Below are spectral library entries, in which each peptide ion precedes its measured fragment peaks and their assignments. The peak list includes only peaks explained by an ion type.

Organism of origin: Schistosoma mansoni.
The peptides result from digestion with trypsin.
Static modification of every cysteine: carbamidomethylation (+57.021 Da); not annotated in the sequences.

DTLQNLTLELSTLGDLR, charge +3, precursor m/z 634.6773
158.092,3.18 "y(1)-NH3+"
175.119,13.66 "y(1)+"
187.144,13.61 "internal TL-CO"
189.087,9.80 "a(2)+"
197.128,3.33 "internal TL-H2O"
199.072,4.83 "b(2)-H2O+"
200.139,3.03 "internal NL-CO"
215.139,10.82 "internal TL"
217.082,9.33 "b(2)+"
225.123,2.37 "internal LE-H2O"
228.134,2.90 "internal NL"
242.150,8.72 "internal LQ"
243.109,3.48 "internal QN"
243.134,9.23 "internal LE"
271.177,4.63 "y(2)-NH3+"
286.140,3.55 "internal LGD"
288.203,100.00 "y(2)+"
312.156,12.42 "b(3)-H2O+"
329.182,2.73 "y(6)-NH3++"
344.181,2.87 "internal TLE"
356.194,4.93 "internal LQN"
403.229,2.78 "y(3)+"
440.215,4.59 "b(4)-H2O+"
460.251,39.92 "y(4)+"
572.267,3.05 "b(5)+"
573.336,28.66 "y(5)+"
674.383,30.22 "y(6)+"
685.353,7.68 "b(6)+"
743.402,3.49 "y(7)-H2O+"
761.414,59.96 "y(7)+"
768.392,7.28 "b(7)-H2O+"
786.397,2.07 "b(7)+"
874.496,21.81 "y(8)+"
881.472,3.07 "b(8)-H2O+"
882.463,4.57 "b(8)-NH3+"
899.482,5.51 "b(8)+"
985.527,4.17 "y(9)-H2O+"
1003.541,15.20 "y(9)+"
1011.500,4.69 "b(9)-NH3+"
1028.518,4.53 "b(9)+"
1116.622,5.99 "y(10)+"
P(correct): 99%

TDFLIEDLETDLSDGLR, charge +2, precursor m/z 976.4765
189.088,15.23 "a(2)+"
217.082,32.46 "b(2)+"
345.225,100.00 "y(3)+"
364.151,98.94 "b(3)+"
660.370,54.80 "y(6)+"
876.447,31.78 "y(8)+"
1005.480,53.12 "y(9)+"
1118.573,61.18 "y(10)+"
1233.590,47.54 "y(11)+"
1362.638,100.00 "y(12)+"
1475.706,47.54 "y(13)+"
P(correct): 99%